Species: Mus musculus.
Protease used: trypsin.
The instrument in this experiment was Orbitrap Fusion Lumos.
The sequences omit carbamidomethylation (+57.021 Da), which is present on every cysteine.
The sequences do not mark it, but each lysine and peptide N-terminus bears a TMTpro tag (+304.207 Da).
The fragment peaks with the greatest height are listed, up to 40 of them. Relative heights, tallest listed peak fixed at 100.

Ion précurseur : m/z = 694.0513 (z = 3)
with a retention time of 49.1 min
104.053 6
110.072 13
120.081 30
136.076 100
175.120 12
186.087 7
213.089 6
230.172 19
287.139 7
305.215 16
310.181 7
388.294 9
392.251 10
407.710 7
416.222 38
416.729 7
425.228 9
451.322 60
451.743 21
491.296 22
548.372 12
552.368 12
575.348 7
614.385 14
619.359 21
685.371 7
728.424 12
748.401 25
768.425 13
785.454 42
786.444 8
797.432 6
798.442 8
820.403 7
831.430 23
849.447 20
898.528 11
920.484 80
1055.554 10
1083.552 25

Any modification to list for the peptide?
No, there is none to report.

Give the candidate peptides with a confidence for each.
#1 WQETAYVLGNYK	near certain, 99%

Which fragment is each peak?
136.076,Y immonium
305.215,cleaved tag
451.322,y1+
491.296,b1+
614.385,y2+
619.359,b2+
728.424,y3+
748.401,b3+
768.425,y4-NH3+
785.454,y4+
831.430,b4-H2O+
849.447,b4+
898.528,y5+
920.484,b5+
1055.554,a6+
1083.552,b6+

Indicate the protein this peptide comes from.
RING finger protein unkempt homolog (Unk, Q8BL48), residues 206 to 217.

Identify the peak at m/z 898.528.
Peak at m/z 898.528, assigned y5+: the last 5 residues (LGNYK), charge 1+.